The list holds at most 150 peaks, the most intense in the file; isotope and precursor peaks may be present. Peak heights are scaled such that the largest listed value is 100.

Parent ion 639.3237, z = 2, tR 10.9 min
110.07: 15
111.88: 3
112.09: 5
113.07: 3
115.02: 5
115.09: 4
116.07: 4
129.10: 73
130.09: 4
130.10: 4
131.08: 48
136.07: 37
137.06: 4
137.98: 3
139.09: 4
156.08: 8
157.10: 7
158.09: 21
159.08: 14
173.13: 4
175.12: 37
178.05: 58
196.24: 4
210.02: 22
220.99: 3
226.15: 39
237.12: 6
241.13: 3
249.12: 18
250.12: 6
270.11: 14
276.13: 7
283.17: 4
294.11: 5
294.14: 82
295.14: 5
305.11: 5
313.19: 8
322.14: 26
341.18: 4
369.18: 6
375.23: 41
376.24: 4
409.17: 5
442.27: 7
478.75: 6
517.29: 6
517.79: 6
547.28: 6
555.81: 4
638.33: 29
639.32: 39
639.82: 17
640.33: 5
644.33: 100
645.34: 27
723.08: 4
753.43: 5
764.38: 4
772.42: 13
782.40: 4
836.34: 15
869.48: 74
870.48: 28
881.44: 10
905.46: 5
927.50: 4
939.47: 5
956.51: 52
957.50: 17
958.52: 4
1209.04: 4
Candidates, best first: {"[Carbamidomethyl]-TYSPKPGDVTR": "moderate"}
Peak annotations: y6 (644.33); a2 (294.14); y8 (869.48); y9 (956.51); a1 (131.08); y3 (375.23); internal PK (226.15); prec^2 (639.32); y1 (175.12); imm. Y (136.07); y8+i (870.48); y6+i (645.34); b2 (322.14); y1-NH3 (158.09); prec^2+i (639.82); b1 (159.08); internal PGD (270.11); y7 (772.42); internal SPK (313.19); y9^2 (478.75); internal PGDV (369.18); y5 (547.28); b3 (409.17); imm. R-NH3 (112.09); y9-NH3 (939.47); a2+i (295.14); internal KPG (283.17); y3+i (376.24)

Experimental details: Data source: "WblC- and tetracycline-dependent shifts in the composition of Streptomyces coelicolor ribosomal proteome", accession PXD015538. Taxon: Streptomyces coelicolor A3(2). Protein digestion was performed with trypsin. Spectra were acquired by HCD fragmentation; the instrument was Q Exactive.